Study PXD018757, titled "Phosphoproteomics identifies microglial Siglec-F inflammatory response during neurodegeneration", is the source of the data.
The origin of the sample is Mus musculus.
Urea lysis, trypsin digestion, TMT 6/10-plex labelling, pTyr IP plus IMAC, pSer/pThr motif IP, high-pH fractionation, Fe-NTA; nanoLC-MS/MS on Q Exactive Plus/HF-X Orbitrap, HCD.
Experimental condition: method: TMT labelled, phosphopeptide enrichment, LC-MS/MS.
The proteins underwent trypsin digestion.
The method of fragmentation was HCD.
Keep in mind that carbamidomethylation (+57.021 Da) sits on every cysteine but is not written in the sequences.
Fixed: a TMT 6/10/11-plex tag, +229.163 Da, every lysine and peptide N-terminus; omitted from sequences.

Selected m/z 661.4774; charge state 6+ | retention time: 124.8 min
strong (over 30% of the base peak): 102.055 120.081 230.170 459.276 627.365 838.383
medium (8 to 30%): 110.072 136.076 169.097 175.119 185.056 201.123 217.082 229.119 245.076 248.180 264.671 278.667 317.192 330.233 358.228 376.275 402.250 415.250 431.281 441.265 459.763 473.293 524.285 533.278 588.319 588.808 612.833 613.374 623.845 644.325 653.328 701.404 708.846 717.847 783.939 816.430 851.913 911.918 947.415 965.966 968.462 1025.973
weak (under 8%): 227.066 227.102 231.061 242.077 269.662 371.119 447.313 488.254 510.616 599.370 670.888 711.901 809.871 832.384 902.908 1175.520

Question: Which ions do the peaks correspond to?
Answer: 175.119 (y1 +R); 317.192 (y3 +AA); 402.250 (y5++ +KE); 459.763 (y6++ +D); 524.285 (y7++ +E); 588.808 (y8++ +E); 653.328 (y9++ +E); 717.847 (y10++ +E); 358.228 (b2 +GA); 459.276 (b3 +T); 627.365 (b5 +PA); 851.913 (b12++); 965.966 (b14++ +ID); 644.325 (y9-H2O++); 708.846 (y10-H2O++); 809.871 (y12-H3PO4++); 838.383 (y13-H3PO4++); 911.918 (y14-H3PO4++); 1025.973 (y16-H3PO4++); 441.265 (b3-H2O); 330.233 (a2); 431.281 (a3); 599.370 (a5); 169.097 (internal PA); 201.123 (internal DI-CO); 217.082 (internal ED-CO); 227.066 (internal ED-H2O); 229.119 (internal DI); 231.061 (internal DD); 245.076 (internal ED); 473.293 (internal DK); 588.319 (internal DKD); 701.404 (internal DKDI); 102.055 (imm(E)); 120.081 (imm(F)); 230.170 (cleaved tag)

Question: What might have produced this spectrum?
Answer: GATPAEDDEDKDIDLFGS(+79.97)DEEEEDKEAAR
Assignment confidence: firm, 99%

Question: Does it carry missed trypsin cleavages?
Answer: 2 missed: after K11 and K25.

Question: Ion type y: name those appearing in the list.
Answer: y1, y3, y5, y6, y7, y8, y9 and y10.